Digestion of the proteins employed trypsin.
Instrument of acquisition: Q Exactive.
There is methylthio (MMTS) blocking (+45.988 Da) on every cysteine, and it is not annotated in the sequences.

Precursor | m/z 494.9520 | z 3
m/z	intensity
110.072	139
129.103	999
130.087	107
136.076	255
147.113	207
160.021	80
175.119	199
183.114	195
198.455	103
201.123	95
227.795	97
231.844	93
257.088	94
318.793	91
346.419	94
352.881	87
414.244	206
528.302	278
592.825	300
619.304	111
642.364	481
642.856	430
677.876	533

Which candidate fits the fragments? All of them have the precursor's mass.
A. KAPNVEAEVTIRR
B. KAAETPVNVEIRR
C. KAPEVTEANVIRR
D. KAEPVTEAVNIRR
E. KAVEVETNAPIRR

The answer is KAVEVETNAPIRR, option E. Looking at matched b and y ions, we get 3 for A, 3 for B, 3 for C, 3 for D and 6 for E.

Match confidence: 0.99
Ions assigned:
- 175.119: y1
- 183.114: b2-NH3
- 414.244: y7++
- 528.302: y9++
- 592.825: y10++
- 642.364: y11++
- 677.876: y12++